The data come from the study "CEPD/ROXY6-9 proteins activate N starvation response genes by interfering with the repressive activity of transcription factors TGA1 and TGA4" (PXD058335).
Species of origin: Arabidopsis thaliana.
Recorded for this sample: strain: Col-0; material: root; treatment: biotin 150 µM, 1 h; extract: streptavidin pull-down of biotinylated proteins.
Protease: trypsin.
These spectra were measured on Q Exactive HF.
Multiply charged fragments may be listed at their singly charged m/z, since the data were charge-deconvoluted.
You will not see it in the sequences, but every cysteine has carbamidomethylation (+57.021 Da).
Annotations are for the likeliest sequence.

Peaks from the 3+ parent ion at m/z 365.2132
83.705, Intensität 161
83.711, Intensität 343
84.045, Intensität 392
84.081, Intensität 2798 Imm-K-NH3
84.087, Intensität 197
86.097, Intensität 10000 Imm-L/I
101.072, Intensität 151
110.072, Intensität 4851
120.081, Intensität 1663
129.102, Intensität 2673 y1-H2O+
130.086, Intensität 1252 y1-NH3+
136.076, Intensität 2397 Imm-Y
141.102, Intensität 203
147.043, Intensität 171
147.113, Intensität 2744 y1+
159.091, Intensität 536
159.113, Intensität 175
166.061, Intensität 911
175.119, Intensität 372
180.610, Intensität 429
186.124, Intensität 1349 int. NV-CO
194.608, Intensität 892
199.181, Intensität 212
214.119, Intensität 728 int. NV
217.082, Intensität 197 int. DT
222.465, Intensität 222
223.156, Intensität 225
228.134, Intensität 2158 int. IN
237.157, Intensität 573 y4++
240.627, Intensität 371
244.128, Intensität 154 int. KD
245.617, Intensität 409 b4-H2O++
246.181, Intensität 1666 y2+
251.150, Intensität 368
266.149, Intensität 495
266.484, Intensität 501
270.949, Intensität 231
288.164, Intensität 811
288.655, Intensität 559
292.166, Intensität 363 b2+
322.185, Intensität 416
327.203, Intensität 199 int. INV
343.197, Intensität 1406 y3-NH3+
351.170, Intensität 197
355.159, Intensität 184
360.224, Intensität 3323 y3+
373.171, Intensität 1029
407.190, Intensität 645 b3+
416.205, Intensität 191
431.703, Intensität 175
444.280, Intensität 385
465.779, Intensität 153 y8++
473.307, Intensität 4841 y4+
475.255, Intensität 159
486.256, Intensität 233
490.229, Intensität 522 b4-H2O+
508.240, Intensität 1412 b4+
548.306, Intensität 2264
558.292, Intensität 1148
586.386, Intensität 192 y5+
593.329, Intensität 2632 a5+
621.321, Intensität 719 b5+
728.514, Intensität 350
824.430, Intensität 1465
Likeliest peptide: YKDTLINVK
Certainty: 99%
Bonds covered: 8 of 8
Measured neutral mass: 1092.618 Da
Order not fixed by the main ion series: none